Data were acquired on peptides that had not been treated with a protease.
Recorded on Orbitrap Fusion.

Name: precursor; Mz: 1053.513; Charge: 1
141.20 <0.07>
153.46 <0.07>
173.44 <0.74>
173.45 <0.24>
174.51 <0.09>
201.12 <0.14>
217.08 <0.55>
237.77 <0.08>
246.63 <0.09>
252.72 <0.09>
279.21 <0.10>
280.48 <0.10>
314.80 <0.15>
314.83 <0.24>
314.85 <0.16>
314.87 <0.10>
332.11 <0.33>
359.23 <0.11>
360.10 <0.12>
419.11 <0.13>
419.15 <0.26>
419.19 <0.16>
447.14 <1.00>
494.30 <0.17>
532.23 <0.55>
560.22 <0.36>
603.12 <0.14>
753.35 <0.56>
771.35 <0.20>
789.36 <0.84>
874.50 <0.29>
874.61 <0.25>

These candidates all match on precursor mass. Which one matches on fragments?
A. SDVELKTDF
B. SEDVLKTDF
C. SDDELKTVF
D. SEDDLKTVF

D.

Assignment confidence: firm
Peaks accounted for:
ion	m/z
internal TV	201.12
b2	217.08
b3	332.11
internal EDD	360.10
b4	447.14
y4	494.30
a5	532.23
b5	560.22
b7-H2O	771.35
b7	789.36